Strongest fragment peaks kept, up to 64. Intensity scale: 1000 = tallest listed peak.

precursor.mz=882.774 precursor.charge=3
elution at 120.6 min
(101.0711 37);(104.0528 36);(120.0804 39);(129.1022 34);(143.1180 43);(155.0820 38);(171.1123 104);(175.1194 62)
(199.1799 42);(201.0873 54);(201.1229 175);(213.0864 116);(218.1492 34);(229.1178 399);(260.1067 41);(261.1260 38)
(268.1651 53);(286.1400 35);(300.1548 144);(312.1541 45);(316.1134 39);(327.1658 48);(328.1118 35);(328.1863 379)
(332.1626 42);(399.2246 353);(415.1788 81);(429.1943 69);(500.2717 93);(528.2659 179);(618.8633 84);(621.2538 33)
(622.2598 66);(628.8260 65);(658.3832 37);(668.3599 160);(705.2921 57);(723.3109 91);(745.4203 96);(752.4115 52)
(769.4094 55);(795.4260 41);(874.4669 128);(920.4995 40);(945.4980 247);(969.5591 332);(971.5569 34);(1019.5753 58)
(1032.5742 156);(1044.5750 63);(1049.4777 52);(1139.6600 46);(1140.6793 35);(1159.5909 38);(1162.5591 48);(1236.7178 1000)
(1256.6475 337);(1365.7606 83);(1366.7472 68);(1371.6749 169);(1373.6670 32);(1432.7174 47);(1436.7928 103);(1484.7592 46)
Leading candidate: MQTNFTPTQLLDPDVAESEQILR (99%)
Share of listed intensity explained: 32%
Cleavages seen: 14 of 22
Measured neutral mass: 2645.300 Da
Labelled peaks:
(101.0711 37) Q immonium;(104.0528 36) M immonium;(120.0804 39) F immonium;(129.1022 34) ?;(143.1180 43) ?;(155.0820 38) ?;(171.1123 104) ?;(175.1194 62) y1+
(199.1799 42) ?;(201.0873 54) ?;(201.1229 175) ?;(213.0864 116) ?;(218.1492 34) ?;(229.1178 399) ?;(260.1067 41) b2+;(261.1260 38) ?
(268.1651 53) ?;(286.1400 35) DVA internal;(300.1548 144) TPT internal;(312.1541 45) PDV internal;(316.1134 39) ?;(327.1658 48) PTQ internal;(328.1118 35) DPD internal;(328.1863 379) ?
(332.1626 42) ?;(399.2246 353) ?;(415.1788 81) ?;(429.1943 69) ?;(500.2717 93) ?;(528.2659 179) ?;(618.8633 84) ?;(621.2538 33) ?
(622.2598 66) b5+;(628.8260 65) y11++;(658.3832 37) y5+;(668.3599 160) PTQLLD internal;(705.2921 57) b6-H2O+;(723.3109 91) b6+;(745.4203 96) y6+;(752.4115 52) ?
(769.4094 55) ?;(795.4260 41) ?;(874.4669 128) y7+;(920.4995 40) ?;(945.4980 247) y8+;(969.5591 332) ?;(971.5569 34) ?;(1019.5753 58) ?
(1032.5742 156) ?;(1044.5750 63) y9+;(1049.4777 52) b9+;(1139.6600 46) ?;(1140.6793 35) ?;(1159.5909 38) y10+;(1162.5591 48) b10+;(1236.7178 1000) ?
(1256.6475 337) y11+;(1365.7606 83) ?;(1366.7472 68) ?;(1371.6749 169) y12+;(1373.6670 32) ?;(1432.7174 47) ?;(1436.7928 103) ?;(1484.7592 46) y13+
Probably mixed in: DIVAEPGLPIEIEAVAK (2+), giving y2+ 218.1492, b2+ 229.1178, b3+ 328.1863, b4+ 399.2246, b5+ 528.2659, b8+ 795.4260, y9+ 969.5591, y11+ 1139.6600, y12+ 1236.7178, y13+ 1365.7606, y14+ 1436.7928

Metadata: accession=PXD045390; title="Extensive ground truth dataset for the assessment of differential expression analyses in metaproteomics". enzyme=trypsin. How were the spectra acquired? On Orbitrap Exploris 480, using HCD.